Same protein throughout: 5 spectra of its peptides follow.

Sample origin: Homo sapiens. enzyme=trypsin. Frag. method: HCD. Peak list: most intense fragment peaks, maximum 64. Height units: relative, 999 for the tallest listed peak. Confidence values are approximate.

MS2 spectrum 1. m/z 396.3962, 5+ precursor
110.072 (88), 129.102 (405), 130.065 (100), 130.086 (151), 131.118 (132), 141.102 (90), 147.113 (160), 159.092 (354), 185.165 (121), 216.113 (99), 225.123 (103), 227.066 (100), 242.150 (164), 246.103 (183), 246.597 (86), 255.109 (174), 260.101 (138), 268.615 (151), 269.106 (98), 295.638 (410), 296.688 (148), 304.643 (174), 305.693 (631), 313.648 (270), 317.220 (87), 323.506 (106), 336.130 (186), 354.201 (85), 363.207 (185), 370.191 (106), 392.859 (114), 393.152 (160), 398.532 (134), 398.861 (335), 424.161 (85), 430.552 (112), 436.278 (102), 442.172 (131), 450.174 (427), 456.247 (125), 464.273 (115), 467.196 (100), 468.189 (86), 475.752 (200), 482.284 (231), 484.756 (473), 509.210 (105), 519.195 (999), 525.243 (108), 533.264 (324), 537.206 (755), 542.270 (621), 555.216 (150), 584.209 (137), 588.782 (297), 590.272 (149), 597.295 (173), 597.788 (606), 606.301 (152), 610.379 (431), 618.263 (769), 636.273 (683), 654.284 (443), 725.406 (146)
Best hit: ESHGGSVLQDGWDHRGLK
Assignment confidence: firm
Fragment annotation: 110.072 = imm(H), 129.102 = y1-H2O, 130.086 = y1-NH3, 147.113 = y1, 159.092 = imm(W), 242.150 = int LQ, 269.106 = b6-H2O++, 305.693 = y5++, 317.220 = y3, 323.506 = y8+++, 336.130 = b3-H2O, 354.201 = y6-H2O++, 363.207 = y6++, 393.152 = b4-H2O, 450.174 = b5-H2O, 456.247 = y7++, 464.273 = int HRGL, 475.752 = y8-H2O++, 484.756 = y8++, 533.264 = y9-H2O++, 537.206 = b6-H2O, 542.270 = y9++, 555.216 = b6, 597.295 = y10-H2O++, 597.788 = y10-NH3++, 606.301 = y10++, 610.379 = y5, 636.273 = b7-H2O, 654.284 = b7, 725.406 = y6

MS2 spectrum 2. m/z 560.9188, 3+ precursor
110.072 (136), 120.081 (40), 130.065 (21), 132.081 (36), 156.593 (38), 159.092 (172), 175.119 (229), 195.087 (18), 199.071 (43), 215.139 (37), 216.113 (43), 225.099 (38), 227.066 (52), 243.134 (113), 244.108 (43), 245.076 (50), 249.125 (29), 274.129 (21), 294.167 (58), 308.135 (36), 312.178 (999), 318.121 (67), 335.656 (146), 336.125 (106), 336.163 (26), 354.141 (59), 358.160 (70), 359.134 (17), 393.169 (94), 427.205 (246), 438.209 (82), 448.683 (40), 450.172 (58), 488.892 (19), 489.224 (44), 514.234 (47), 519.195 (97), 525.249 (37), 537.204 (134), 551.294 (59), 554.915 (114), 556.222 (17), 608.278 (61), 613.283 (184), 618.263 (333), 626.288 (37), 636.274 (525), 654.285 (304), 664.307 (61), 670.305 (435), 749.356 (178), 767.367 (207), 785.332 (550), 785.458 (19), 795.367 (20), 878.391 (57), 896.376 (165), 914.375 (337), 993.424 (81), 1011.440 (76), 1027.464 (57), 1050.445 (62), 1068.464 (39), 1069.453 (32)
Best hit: ESHGGSVLQ[Deamidated]DGWDHR
Assignment confidence: firm
Fragment annotation: 110.072 = imm(H), 156.593 = y2++, 159.092 = imm(W), 175.119 = y1, 195.087 = int HG, 199.071 = b2-H2O, 215.139 = int LQ[Deamidated]-CO, 216.113 = int GW-CO, 225.099 = int SH, 243.134 = int LQ[Deamidated], 244.108 = int GW, 245.076 = int Q[Deamidated]D, 294.167 = y2-H2O, 312.178 = y2, 335.656 = y5++, 354.141 = b3, 358.160 = int LQ[Deamidated]D, 359.134 = int DGW, 393.169 = y6++, 427.205 = y3, 448.683 = y7-H2O++, 450.172 = b5-H2O, 488.892 = y13+++, 514.234 = y8++, 537.204 = b6-H2O, 554.915 = precursor-H2O+++, 613.283 = y4, 626.288 = a7, 636.274 = b7-H2O, 654.285 = b7, 664.307 = y12++, 670.305 = y5, 749.356 = b8-H2O, 767.367 = b8, 785.332 = y6, 914.375 = y7, 993.424 = b10-H2O, 1011.440 = b10, 1027.464 = y8, 1050.445 = b11-H2O, 1068.464 = b11

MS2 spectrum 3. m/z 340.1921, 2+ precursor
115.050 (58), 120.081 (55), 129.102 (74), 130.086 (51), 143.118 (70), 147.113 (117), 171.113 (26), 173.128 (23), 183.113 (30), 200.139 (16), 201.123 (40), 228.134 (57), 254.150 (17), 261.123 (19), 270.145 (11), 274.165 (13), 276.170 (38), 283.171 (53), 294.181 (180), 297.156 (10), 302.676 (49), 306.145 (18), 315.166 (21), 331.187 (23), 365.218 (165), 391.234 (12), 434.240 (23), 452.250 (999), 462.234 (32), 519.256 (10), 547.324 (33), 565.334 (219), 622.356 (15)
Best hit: GGLSAFK
Assignment confidence: firm
Fragment annotation: 115.050 = b2, 120.081 = imm(F), 129.102 = y1-H2O, 130.086 = y1-NH3, 143.118 = int GL-CO, 147.113 = y1, 171.113 = int GL, 173.128 = int LS-CO, 183.113 = int LS-H2O, 200.139 = a3, 201.123 = int LS, 228.134 = b3, 274.165 = y5-H2O++, 276.170 = y2-H2O, 283.171 = y5++, 294.181 = y2, 297.156 = b4-H2O, 302.676 = y6-H2O++, 306.145 = int SAF, 315.166 = b4, 331.187 = precursor-H2O++, 365.218 = y3, 434.240 = y4-H2O, 452.250 = y4, 547.324 = y5-H2O, 565.334 = y5, 622.356 = y6

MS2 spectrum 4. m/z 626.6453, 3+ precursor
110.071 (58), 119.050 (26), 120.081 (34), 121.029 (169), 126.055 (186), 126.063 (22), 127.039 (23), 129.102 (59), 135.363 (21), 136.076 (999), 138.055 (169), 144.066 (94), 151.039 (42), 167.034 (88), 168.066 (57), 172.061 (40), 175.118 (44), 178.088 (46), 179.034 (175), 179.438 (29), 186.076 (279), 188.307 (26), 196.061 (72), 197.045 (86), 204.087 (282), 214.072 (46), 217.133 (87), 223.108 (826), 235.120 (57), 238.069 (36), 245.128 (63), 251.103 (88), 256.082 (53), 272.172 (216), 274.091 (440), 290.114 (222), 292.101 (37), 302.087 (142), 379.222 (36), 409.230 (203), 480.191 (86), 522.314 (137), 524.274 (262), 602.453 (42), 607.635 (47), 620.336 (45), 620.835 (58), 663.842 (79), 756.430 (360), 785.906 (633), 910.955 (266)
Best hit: GSYPFSHSMKPHLHPR
Assignment confidence: firm
Fragment annotation: 110.071 = imm(H), 120.081 = imm(F), 136.076 = imm(Y), 175.118 = y1, 217.133 = int PF-CO, 223.108 = int SY-CO, 235.120 = int PH, 245.128 = int PF, 251.103 = int SY, 272.172 = y2, 290.114 = b3-H2O, 409.230 = y3, 522.314 = y4, 524.274 = y13+++, 607.635 = y15+++, 620.336 = y10++, 620.835 = y10++ isotope, 663.842 = y11++, 756.430 = y6, 785.906 = y13++, 910.955 = y15++

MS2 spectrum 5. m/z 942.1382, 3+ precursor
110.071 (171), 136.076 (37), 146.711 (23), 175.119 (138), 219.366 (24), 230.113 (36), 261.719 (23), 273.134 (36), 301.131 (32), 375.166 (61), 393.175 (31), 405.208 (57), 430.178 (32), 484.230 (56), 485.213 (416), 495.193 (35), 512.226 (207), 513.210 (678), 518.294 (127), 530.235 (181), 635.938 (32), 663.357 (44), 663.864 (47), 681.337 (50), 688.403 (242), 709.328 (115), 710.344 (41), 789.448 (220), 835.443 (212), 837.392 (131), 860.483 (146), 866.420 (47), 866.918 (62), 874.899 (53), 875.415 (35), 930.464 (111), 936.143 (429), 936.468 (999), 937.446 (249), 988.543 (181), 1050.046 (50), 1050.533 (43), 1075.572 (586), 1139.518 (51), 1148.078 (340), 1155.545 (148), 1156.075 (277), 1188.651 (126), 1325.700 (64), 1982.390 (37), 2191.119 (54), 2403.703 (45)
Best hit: QTYHPVGAWDSKEHLSQATGILTER
Assignment confidence: firm
Fragment annotation: 110.071 = imm(H), 136.076 = imm(Y), 175.119 = y1, 230.113 = b2, 273.134 = int YH-CO, 301.131 = int YH, 375.166 = b3-H2O, 393.175 = b3, 405.208 = y3, 512.226 = b4-H2O, 513.210 = b4-NH3, 518.294 = y4, 530.235 = b4, 663.357 = y12++, 663.864 = y12++ isotope, 688.403 = y6, 709.328 = b6-NH3, 789.448 = y7, 835.443 = y15++, 837.392 = b8-NH3, 860.483 = y8, 866.420 = b15-H2O++, 866.918 = b15-NH3++, 875.415 = b15++, 936.143 = precursor-H2O+++, 936.468 = precursor-NH3+++, 988.543 = y9, 1050.046 = y19++, 1075.572 = y10, 1148.078 = y21++, 1188.651 = y11, 1325.700 = y12

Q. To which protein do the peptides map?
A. Lysozyme g-like protein 2 (LYG2, Q86SG7).

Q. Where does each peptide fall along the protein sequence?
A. GSYPFSHSMKPHLHPR (19-34), ESHGGSVLQDGWDHR (105-119), ESHGGSVLQDGWDHRGLK (105-122), QTYHPVGAWDSKEHLSQATGILTER (131-155), GGLSAFK (174-180).

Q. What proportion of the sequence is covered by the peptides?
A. Of the 212 residues in the protein, the peptides cover 66, or 31%.